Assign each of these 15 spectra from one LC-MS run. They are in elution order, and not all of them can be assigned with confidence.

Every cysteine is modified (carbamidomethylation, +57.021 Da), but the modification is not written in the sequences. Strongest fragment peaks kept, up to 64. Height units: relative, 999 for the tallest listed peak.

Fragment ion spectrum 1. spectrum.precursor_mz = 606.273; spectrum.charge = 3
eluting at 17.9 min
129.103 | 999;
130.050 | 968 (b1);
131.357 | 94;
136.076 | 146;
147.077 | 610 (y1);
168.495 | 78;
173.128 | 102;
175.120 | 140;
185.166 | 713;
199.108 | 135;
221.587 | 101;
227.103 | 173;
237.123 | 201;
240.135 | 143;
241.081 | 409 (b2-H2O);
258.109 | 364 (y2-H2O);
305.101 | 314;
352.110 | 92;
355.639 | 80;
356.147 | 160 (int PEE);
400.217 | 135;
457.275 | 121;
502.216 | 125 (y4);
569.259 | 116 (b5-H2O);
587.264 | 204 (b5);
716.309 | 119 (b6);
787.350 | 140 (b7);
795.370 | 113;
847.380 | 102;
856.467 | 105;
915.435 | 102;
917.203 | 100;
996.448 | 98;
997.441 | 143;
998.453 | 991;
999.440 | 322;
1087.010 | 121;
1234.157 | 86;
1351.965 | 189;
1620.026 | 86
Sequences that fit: {"(fo)-TEEKAEAAEEKAPEEQ": "40%"}
Measured neutral mass: 1815.797 Da

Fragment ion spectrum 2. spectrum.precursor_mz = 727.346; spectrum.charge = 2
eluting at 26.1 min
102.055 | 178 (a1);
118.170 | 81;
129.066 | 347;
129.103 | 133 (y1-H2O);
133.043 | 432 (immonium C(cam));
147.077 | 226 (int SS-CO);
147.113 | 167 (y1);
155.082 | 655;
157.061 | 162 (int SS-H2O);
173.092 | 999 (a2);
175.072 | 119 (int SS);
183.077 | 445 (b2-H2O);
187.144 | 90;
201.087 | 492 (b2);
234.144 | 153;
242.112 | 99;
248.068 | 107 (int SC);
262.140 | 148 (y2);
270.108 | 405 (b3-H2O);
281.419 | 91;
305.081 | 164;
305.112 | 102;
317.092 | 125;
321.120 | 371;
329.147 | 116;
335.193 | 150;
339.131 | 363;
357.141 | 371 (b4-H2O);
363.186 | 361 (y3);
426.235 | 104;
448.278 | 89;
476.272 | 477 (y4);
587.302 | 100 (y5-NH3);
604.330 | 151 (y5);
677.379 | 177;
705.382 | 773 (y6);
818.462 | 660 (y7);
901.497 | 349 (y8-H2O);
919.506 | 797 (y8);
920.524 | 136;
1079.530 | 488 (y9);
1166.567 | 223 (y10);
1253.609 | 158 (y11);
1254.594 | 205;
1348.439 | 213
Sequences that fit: {"EASSCTLTQLTS(fo)K": "75%", "EASSCTLTQLT(fo)SK": "15%"}
The peaks do not settle the modification site.
From protein: Small ribosomal subunit protein eS1 (RPS1, A0A8S8ZXF1)
Measured neutral mass: 1452.677 Da

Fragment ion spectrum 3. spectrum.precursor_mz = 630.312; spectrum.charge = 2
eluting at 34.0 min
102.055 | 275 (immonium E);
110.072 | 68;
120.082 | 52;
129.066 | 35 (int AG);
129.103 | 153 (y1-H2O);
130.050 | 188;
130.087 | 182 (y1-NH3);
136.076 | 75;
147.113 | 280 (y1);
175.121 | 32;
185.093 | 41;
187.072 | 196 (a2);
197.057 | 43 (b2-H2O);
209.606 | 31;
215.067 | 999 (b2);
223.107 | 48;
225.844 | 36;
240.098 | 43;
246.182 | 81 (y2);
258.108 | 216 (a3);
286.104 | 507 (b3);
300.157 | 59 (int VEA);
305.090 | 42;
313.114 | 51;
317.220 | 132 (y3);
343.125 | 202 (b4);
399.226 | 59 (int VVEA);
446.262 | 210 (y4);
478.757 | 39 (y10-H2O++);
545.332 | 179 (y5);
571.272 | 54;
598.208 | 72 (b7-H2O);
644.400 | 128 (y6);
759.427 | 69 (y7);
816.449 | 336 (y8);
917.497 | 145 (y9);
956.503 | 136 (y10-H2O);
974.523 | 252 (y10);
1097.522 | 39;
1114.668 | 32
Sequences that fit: {"(fo)-GEAGTGDVVEAVK": "90%"}
Modifications: formylation on the N-terminus
Formula: C52H86N14O22
From protein: pyridoxal 5'-phosphate synthase (glutamine hydrolyzing) (SMACR_04671, A0A8S8ZUG5)
Measured neutral mass: 1258.609 Da

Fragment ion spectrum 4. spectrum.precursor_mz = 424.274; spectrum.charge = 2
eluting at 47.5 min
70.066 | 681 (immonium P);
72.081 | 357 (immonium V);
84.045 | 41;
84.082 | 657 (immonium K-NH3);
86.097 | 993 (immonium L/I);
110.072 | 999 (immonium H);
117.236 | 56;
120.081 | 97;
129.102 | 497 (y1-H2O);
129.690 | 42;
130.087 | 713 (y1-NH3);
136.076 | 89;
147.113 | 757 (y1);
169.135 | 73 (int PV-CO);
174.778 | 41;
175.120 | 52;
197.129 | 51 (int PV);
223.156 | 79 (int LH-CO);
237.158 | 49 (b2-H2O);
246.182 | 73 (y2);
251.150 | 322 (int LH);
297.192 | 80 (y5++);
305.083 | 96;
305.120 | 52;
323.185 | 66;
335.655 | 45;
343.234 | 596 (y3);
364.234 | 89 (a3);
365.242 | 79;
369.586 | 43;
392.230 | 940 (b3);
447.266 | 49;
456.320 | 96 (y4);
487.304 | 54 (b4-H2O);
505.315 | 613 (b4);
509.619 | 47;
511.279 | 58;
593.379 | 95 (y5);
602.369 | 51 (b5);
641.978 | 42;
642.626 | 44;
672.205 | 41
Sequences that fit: {"(fo)-LLHLPVK": "85%"}
Modifications: formylation on the N-terminus
Formula: C41H70N10O9
Measured neutral mass: 846.533 Da

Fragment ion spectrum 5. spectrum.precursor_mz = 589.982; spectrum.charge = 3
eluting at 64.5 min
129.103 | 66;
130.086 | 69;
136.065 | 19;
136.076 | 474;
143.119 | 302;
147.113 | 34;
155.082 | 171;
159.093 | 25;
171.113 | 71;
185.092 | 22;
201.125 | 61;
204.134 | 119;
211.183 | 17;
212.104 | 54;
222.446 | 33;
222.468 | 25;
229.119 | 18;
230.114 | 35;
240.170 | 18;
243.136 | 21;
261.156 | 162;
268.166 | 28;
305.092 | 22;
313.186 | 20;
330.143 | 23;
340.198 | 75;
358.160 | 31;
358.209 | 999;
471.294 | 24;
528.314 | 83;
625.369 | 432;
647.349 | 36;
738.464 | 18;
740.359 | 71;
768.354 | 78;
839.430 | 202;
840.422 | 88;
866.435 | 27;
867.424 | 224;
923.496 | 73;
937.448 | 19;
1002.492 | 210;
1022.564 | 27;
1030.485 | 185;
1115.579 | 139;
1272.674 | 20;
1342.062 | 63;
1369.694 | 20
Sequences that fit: unknown
Measured neutral mass: 1766.924 Da

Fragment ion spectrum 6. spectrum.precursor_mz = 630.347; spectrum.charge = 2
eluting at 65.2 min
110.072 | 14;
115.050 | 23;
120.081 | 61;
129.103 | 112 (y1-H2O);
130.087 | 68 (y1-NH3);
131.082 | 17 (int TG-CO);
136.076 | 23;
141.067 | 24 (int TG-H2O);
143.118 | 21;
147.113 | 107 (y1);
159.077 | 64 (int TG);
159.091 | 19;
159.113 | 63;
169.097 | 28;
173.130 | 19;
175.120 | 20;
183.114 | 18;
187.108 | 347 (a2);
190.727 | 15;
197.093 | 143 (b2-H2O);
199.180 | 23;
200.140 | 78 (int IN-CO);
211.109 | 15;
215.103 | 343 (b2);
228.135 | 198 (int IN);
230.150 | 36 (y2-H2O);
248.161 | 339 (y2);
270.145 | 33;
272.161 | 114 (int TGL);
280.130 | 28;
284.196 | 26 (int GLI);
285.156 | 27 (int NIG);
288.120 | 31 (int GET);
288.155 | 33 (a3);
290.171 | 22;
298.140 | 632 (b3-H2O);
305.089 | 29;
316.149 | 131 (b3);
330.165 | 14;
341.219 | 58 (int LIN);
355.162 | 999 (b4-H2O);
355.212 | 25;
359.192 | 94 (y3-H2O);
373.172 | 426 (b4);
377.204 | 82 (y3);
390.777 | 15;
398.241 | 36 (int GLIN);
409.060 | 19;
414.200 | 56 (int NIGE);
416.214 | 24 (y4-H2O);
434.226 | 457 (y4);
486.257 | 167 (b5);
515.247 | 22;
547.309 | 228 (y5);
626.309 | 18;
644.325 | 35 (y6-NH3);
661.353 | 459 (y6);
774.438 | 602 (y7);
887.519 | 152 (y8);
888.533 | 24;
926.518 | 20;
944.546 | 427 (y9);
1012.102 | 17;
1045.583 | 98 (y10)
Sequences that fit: {"(fo)-SVTGLINIGETK": "90%"}
Modifications: formylation on the N-terminus
Formula: C54H94N14O20
From protein: catechol O-methyltransferase (SMACR_03043, A0A8S8ZNT0)
Measured neutral mass: 1258.679 Da

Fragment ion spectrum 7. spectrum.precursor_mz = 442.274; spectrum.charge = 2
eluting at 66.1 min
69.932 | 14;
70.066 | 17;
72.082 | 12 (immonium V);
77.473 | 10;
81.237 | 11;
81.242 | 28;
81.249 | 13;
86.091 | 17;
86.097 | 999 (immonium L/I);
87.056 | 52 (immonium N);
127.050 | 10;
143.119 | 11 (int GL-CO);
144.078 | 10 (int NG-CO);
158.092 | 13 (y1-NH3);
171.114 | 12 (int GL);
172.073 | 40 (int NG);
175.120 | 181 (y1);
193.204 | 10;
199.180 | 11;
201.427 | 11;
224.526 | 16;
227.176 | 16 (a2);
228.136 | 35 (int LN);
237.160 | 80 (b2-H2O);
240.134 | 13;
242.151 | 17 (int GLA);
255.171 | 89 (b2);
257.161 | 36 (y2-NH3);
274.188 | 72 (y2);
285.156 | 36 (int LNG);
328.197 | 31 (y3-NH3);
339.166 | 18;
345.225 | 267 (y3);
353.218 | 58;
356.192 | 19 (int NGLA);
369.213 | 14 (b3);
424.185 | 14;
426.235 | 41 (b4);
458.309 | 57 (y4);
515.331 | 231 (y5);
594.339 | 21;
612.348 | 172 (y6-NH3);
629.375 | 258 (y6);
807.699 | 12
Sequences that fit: {"(fo)-LLNGLAVR": "90%"}
Modifications: formylation on the N-terminus
Formula: C39H70N12O11
From protein: 40S ribosomal protein S3 (SMACR_01921, A0A8S8ZF38)
Measured neutral mass: 882.533 Da

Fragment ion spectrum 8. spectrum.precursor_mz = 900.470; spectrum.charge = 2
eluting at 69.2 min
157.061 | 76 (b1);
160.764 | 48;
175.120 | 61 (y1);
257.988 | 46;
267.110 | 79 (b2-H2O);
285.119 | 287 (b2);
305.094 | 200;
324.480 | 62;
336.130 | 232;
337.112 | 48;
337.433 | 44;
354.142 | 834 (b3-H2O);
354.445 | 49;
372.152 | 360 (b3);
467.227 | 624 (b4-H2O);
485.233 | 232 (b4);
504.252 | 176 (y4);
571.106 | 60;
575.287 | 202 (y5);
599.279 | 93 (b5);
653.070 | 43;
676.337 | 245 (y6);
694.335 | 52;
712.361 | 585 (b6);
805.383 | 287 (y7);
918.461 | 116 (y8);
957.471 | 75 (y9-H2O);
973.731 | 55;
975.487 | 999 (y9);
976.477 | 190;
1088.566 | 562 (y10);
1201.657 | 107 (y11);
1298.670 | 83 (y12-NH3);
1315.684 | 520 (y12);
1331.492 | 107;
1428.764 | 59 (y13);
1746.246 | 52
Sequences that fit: {"(fo)-QQSINLLGLETATNNR": "90%"}
Modifications: formylation on the N-terminus
Formula: C74H126N24O28
From protein: Mitochondrial phosphate carrier protein (SMACR_04143, A0A8S8ZS97)
Measured neutral mass: 1798.925 Da

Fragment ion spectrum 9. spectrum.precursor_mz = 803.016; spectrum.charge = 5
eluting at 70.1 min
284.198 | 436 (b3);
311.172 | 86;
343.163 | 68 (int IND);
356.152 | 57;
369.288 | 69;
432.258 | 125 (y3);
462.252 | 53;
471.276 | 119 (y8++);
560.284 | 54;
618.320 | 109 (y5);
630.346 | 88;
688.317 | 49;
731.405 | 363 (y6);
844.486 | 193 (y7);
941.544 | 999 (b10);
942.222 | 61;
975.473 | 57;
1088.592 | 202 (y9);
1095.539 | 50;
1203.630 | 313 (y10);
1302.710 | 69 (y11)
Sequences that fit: {"LIGLSAN(deam)TLGSHEGWINDIKDVTGSQVDFPIIADKER selected as M+1": "35%", "LIGLSANTLGSHEGWIN(deam)DIKDVTGSQVDFPIIADKER selected as M+1": "35%", "LIGLSANTLGSHEGWINDIKDVTGSQVDFPIIADKER selected as M+2": "10%", "LIGLSANTLGSHEGWINDIKDVTGSQ(deam)VDFPIIADKER selected as M+1": "10%"}
Deamidation and a 13C precursor both add about 1 Da.
From protein: Thioredoxin domain-containing protein (SMACR_07435, A0A8S8ZLW2)
Measured neutral mass: 4010.044 Da (M+1 peak)

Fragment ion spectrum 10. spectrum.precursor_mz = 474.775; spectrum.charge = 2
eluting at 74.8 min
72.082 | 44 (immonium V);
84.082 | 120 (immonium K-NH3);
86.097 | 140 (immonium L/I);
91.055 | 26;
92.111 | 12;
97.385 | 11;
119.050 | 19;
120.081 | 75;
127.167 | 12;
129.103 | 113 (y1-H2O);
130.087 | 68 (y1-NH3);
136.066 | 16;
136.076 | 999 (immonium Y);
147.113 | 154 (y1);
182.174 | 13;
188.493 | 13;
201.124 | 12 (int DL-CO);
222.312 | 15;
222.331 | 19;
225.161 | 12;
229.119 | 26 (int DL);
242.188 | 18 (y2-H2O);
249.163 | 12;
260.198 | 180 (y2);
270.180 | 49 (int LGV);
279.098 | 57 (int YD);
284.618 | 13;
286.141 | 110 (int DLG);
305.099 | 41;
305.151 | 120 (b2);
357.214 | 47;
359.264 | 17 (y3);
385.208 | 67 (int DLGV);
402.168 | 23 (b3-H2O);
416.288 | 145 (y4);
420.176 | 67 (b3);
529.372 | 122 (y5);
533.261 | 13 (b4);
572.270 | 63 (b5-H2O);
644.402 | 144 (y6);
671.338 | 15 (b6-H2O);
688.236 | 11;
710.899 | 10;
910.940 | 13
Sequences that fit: {"(fo)-LYDLGVLK": "80%"}
Measured neutral mass: 947.535 Da

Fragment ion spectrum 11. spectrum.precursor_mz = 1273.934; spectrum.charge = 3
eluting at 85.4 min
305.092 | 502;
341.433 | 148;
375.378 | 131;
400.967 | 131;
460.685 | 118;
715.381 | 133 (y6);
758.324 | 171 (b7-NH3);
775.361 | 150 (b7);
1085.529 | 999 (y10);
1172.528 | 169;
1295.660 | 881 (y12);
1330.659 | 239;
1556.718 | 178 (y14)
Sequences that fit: {"IDDGNLFPTDPAGVSFADNPAFCTPLPESGPDWIGK selected as M+2": "55%"}
Measured neutral mass: 3818.780 Da (M+2 peak)

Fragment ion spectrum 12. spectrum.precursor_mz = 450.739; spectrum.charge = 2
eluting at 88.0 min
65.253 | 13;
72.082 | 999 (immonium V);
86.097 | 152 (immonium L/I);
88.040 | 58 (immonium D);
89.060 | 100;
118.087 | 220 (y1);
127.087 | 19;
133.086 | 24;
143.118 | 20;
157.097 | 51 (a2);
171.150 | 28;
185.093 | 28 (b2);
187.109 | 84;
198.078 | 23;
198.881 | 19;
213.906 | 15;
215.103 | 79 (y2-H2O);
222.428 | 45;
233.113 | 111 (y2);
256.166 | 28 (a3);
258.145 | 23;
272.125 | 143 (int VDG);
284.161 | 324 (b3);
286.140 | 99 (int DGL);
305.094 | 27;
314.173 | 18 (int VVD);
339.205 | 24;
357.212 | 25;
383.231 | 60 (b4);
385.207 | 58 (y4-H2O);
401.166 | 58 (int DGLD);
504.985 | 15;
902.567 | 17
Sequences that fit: {"(fo)-GVVVDGLDV": "85%"}
Modifications: formylation on the N-terminus
Formula: C39H65N9O15
From protein: DJ-1/PfpI domain-containing protein (SMACR_00892, A0A8S8ZPG9)
Measured neutral mass: 899.463 Da

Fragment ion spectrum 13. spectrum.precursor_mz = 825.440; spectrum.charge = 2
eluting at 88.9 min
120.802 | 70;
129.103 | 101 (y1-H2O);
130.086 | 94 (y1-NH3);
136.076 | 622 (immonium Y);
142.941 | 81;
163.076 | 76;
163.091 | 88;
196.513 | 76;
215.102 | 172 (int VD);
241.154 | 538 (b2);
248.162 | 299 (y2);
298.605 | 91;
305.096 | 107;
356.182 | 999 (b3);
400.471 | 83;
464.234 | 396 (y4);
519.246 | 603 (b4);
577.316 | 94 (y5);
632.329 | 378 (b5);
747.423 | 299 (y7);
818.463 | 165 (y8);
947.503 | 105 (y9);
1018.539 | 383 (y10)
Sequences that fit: {"(fo)-IVDYLAEAGLISETK": "90%"}
Modifications: formylation on the N-terminus
Formula: C74H120N16O26
From protein: Adenylyl-sulfate kinase (SMACR_08456, A0A8S8ZC33)
Measured neutral mass: 1648.865 Da

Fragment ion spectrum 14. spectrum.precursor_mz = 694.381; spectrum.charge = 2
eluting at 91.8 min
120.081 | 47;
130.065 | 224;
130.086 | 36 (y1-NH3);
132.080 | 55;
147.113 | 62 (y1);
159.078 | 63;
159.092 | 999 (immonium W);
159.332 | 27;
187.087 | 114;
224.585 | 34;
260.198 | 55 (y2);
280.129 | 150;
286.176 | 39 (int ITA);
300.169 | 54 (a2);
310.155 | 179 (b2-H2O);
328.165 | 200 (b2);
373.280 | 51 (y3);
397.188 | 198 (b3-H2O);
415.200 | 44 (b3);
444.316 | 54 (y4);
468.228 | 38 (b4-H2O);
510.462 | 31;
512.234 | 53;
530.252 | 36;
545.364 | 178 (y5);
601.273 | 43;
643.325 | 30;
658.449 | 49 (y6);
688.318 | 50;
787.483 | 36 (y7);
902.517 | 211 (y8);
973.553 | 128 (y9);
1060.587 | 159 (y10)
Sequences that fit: {"(fo)-LWSADEITALLK": "85%"}
Modifications: formylation on the N-terminus
Formula: C64H102N14O20
From protein: Proteasome subunit alpha type (SMACR_06967, A0A8S8ZLQ7)
Measured neutral mass: 1386.747 Da

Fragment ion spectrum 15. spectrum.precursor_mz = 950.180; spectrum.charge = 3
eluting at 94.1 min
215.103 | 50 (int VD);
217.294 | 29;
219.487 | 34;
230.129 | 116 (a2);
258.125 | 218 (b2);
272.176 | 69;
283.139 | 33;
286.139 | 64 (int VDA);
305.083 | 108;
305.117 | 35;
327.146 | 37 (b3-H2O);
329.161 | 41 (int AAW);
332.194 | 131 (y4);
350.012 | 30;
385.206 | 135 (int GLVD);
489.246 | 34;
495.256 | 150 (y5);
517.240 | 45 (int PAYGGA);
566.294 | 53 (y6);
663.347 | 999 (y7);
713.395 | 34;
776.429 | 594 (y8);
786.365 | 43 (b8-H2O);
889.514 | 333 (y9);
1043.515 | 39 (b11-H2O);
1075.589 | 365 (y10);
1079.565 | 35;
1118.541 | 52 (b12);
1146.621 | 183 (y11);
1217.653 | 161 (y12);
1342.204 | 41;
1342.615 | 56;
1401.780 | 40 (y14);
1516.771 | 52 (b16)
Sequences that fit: {"WASVSTTAGSIGLVDALAAWILPAYGGAK selected as M+2": "90%"}
Modifications: none
Formula: C132H204N32O38
Measured neutral mass: 2847.518 Da (M+2 peak)

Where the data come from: The sample under study is from Sordaria macrospora. Experimental condition: genotype: wild type; medium: SWG medium. Proteolysis was carried out with trypsin. Instrument: Q Exactive HF (fragmentation by HCD).